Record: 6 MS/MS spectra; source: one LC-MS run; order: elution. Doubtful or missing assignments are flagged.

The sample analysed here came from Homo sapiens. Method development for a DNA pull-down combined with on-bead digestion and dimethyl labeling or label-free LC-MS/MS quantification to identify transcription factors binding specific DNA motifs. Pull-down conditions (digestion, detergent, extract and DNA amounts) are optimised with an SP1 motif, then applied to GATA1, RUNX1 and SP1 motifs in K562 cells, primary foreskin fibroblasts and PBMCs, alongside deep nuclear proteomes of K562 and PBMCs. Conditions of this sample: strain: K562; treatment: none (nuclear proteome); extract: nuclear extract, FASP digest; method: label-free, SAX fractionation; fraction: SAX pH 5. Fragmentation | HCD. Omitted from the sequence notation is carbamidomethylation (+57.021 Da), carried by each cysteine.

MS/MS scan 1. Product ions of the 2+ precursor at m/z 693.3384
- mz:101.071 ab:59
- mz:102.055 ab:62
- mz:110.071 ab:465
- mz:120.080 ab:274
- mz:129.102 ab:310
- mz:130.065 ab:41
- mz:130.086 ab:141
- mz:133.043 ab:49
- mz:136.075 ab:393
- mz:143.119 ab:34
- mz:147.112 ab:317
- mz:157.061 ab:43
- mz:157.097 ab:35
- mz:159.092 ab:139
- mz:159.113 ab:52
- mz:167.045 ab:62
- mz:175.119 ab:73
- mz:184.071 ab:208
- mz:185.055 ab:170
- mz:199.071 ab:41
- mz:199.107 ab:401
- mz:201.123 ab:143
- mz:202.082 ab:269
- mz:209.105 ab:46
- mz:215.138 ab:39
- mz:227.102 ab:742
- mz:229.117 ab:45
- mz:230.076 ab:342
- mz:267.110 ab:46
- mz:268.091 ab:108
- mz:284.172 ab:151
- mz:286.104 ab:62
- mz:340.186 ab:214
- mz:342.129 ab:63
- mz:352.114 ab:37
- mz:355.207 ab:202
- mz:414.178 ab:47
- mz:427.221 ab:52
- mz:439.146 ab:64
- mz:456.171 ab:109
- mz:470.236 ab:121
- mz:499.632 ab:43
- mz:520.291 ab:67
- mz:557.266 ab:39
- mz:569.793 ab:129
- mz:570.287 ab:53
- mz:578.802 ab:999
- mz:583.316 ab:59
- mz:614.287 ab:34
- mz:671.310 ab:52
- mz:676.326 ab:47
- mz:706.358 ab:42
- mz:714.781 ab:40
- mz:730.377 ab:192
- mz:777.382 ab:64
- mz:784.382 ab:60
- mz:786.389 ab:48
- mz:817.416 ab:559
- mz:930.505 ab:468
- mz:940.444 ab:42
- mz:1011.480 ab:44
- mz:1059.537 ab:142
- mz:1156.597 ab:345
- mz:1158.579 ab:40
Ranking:
1. NDPELSFLDAHK (prob. 99%)
Ion assignments:
147.112	y1 +K
284.172	y2 +H
355.207	y3 +A
470.236	y4 +D
583.316	y5 +L
730.377	y6 +F
817.416	y7 +S
930.505	y8 +L
1059.537	y9 +E
1156.597	y10 +P
578.802	y10++
230.076	b2 +ND
456.171	b4 +PE
129.102	y1-H2O
130.086	y1-NH3
569.793	y10-H2O++
570.287	y10-NH3++
439.146	b4-NH3
202.082	a2
199.107	internal PE-CO
201.123	internal LS
209.105	internal AH
227.102	internal PE
229.117	internal LD
340.186	internal PEL
342.129	internal DPE
102.055	immonium E
110.071	immonium H
120.080	immonium F

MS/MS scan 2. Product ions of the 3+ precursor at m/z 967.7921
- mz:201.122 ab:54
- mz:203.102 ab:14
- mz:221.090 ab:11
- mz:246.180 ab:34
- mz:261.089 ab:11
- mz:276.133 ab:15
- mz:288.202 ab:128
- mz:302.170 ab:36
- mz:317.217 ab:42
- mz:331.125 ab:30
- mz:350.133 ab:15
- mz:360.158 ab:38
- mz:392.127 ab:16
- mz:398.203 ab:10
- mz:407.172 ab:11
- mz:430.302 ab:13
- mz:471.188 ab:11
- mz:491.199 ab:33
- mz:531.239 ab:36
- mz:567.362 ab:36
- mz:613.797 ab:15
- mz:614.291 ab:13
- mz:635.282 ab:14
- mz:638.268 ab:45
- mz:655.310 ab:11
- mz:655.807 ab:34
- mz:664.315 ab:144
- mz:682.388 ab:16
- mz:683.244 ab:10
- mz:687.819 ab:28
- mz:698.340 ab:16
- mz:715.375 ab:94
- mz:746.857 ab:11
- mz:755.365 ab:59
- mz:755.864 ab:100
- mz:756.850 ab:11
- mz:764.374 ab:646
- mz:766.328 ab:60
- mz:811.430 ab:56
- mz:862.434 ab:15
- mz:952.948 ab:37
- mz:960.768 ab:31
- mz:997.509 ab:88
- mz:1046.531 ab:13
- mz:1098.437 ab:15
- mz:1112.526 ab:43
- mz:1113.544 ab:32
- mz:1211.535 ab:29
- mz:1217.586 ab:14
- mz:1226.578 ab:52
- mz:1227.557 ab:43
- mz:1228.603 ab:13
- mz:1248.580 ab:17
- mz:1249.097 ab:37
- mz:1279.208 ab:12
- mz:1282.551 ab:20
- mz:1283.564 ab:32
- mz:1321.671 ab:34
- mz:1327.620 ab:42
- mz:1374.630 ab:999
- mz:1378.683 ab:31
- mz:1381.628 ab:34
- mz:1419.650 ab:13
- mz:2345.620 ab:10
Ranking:
1. ITNEEYGEFYKSLTNDWEDHLAVK (prob. 90%)
Ion assignments:
246.180	y2 +VK
317.217	y3 +A
430.302	y4 +L
567.362	y5 +H
682.388	y6 +D
811.430	y7 +E
997.509	y8 +W
1112.526	y9 +D
1226.578	y10 +N
613.797	y10++
1327.620	y11 +T
664.315	y11++
764.374	y13++ +SL
1374.630	b11
687.819	b11++
952.948	b16++
655.310	y11-H2O++
655.807	y11-NH3++
755.365	y13-H2O++
755.864	y13-NH3++
201.122	internal SL
221.090	internal YG
302.170	internal SLT
331.125	internal TND
350.133	internal EYG

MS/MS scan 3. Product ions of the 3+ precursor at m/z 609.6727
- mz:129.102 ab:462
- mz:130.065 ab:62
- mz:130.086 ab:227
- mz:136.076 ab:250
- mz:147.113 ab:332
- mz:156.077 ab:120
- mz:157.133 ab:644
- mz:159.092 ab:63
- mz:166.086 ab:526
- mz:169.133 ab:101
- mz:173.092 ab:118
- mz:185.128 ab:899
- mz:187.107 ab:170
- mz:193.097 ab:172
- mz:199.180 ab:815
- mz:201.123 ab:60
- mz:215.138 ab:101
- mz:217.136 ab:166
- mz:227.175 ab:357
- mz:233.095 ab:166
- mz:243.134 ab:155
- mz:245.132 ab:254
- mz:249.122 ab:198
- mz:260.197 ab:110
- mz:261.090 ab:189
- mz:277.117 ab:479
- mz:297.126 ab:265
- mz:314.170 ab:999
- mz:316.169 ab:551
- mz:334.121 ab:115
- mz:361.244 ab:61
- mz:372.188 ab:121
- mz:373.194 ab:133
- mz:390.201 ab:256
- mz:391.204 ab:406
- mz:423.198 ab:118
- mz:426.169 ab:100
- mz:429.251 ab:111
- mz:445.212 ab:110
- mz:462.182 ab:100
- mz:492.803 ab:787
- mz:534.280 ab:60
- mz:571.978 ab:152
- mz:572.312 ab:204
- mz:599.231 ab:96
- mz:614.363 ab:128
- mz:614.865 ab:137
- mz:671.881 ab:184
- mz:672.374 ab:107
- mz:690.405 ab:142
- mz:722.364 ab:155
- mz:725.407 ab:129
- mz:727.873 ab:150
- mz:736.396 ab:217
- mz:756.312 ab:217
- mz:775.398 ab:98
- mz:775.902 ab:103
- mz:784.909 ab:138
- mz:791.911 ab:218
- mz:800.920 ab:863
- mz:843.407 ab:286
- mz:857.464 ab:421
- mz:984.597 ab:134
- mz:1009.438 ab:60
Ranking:
1. ILEEDKDWRPAITIK (prob. 99%)
Ion assignments:
147.113	y1 +K
260.197	y2 +I
361.244	y3 +T
984.597	y8
492.803	y8++
614.363	y10++ +KD
671.881	y11++ +D
736.396	y12++ +E
800.920	y13++ +E
534.280	y13+++
857.464	y14++ +L
571.978	y14+++
227.175	b2 +IL
843.407	b7
129.102	y1-H2O
130.086	y1-NH3
791.911	y13-H2O++
775.398	b13-H2O++
775.902	b13-NH3++
199.180	a2
159.092	immonium W
572.312	y14+++ 13C
614.865	y10++ 13C

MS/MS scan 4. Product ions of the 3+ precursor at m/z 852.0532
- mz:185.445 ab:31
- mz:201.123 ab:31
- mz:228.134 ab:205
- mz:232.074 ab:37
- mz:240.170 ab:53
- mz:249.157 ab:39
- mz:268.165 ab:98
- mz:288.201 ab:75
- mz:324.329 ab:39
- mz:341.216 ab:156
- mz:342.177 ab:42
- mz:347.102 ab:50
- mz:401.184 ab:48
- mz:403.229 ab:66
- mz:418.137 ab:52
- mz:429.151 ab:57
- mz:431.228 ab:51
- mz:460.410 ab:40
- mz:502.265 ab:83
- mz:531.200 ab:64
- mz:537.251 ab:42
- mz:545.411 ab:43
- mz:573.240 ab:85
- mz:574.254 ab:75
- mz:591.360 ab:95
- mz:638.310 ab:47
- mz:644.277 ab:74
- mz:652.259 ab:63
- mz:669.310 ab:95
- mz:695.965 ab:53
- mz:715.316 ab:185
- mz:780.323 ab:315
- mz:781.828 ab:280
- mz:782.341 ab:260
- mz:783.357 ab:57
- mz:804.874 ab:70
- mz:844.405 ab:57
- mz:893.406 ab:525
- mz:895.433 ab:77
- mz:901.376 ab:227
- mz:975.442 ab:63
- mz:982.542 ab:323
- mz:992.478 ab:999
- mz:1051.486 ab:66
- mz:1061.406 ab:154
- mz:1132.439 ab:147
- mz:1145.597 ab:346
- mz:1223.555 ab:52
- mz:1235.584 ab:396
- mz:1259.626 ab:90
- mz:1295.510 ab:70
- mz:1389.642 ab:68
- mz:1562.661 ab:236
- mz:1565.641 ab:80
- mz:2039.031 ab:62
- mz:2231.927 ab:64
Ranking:
1. HVN(+0.98)GQDQIVPGLYACGEAACASVH (prob. 85%)
2. HVNGQ(+0.98)DQIVPGLYACGEAACASVH (prob. 10%)
Ion assignments under the best match:
342.177	y3 +SVH
573.240	y5 +CA
644.277	y6 +A
715.316	y7 +A
901.376	y9 +GE
1061.406	y10 +C
531.200	y10++
1132.439	y11 +A
1295.510	y12 +Y
1562.661	y15 +PGL
781.828	y15++
652.259	b6
780.323	b7 +Q
893.406	b8 +I
992.478	b9 +V
1259.626	b12 +PGL
975.442	b9-NH3
232.074	internal AC
268.165	internal PGL
341.216	internal QIV
418.137	internal ACGE
431.228	internal PGLY
502.265	internal PGLYA

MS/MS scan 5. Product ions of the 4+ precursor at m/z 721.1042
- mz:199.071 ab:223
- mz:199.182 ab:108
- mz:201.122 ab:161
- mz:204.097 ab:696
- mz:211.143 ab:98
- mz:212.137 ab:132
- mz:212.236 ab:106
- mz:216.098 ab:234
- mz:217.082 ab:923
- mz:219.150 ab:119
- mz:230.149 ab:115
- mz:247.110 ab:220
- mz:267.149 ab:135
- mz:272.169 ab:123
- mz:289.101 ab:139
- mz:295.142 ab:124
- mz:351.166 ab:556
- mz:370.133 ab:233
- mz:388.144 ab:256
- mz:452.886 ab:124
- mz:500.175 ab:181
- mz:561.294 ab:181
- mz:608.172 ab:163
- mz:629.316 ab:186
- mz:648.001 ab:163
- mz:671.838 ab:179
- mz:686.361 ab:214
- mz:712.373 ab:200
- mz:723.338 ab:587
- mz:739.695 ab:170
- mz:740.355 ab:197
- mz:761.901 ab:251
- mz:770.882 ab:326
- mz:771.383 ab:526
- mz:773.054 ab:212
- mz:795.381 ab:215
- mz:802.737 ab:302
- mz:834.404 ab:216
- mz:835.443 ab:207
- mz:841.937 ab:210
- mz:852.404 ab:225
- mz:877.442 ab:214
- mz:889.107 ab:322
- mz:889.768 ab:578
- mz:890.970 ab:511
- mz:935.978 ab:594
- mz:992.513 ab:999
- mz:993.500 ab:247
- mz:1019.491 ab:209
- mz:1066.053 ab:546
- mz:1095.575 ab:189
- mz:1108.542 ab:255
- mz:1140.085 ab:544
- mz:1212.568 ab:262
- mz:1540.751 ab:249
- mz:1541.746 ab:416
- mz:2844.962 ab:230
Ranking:
1. DTNGSQ(+0.98)FFITTKPTPHLDGHHVVFGQ (prob. 35%)
2. DTNGSQFFITTKPTPHLDGHHVVFGQ isolated at M+1 (prob. 25%)
3. DTN(+0.98)GSQFFITTKPTPHLDGHHVVFGQ (prob. 25%)
Ion assignments under the best match:
204.097	y2 +GQ
351.166	y3 +F
686.361	y6 +HVV
1108.542	y10
671.838	y12++ +PH
1540.751	y14 +PT
770.882	y14++
935.978	y17++ +TTK
992.513	y18++ +I
1066.053	y19++ +F
889.107	y24+++
217.082	b2 +DT
388.144	b4 +NG
199.071	b2-H2O
370.133	b4-H2O
212.137	internal TK-H2O
216.098	internal TN
230.149	internal TK
267.149	internal FF-CO
295.142	internal FF
771.383	y14++ 13C
1541.746	y14 13C

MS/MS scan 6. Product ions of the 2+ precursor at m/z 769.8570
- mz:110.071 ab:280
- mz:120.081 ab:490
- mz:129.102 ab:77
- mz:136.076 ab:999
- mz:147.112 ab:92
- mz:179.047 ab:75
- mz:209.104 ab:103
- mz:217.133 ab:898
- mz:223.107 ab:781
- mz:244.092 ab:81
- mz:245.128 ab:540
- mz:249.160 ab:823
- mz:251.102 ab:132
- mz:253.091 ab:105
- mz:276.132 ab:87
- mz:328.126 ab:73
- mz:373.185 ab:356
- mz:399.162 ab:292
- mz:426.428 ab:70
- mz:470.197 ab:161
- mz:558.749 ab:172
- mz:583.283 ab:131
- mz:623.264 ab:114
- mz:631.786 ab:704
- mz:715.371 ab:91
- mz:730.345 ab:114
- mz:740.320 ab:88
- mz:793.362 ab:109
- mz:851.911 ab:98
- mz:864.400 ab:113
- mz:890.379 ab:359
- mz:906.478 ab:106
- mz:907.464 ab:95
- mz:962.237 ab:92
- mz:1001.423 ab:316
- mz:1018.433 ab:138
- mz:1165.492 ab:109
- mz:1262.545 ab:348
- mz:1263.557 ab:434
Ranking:
1. LYPFQCFLAHDQ (prob. 99%)
Ion assignments:
399.162	y3 +HDQ
470.197	y4 +A
583.283	y5 +L
730.345	y6 +F
890.379	y7 +C
1018.433	y8 +Q
1165.492	y9 +F
1262.545	y10 +P
631.786	y10++
244.092	y2-H2O
1001.423	y8-NH3
623.264	y10-NH3++
249.160	a2
209.104	internal AH
217.133	internal PF-CO
245.128	internal PF
253.091	internal HD
276.132	internal FQ
373.185	internal PFQ
793.362	internal PFQCFL
110.071	immonium H
120.081	immonium F
136.076	immonium Y
1263.557	y10 13C